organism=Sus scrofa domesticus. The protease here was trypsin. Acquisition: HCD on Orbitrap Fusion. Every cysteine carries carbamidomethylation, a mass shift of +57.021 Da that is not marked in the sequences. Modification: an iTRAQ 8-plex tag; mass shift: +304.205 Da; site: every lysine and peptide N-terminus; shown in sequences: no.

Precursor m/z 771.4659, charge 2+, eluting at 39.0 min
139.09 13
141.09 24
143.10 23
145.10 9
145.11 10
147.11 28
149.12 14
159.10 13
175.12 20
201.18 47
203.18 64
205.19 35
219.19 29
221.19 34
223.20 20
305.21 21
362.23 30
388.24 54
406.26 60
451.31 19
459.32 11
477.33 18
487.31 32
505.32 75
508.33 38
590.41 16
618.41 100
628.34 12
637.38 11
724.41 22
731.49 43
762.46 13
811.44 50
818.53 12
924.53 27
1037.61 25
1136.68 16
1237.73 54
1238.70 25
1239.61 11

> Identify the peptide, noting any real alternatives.
1) TVLISSEGK - high, 99%

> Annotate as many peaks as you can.
451.31 y(1)
508.33 y(2)
637.38 y(3)
724.41 y(4)
811.44 y(5)
924.53 y(6)
1037.61 y(7)
1136.68 y(8)
406.26 b(1)
505.32 b(2)
618.41 b(3)
731.49 b(4)
818.53 b(5)
487.31 b(2)-H2O
477.33 a(2)
590.41 a(3)
762.46 p-H2O++

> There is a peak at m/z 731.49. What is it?
m/z 731.49 is b(4): the first 4 residues (TVLI), charge 1+.

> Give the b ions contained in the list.
b1, b2, b3, b4 and b5.

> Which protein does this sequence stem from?
Titin (A0A480SN35), residues 6393 to 6401; it is shared, with other genes numbering 18.

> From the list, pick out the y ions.
y1, y2, y3, y4, y5, y6, y7 and y8.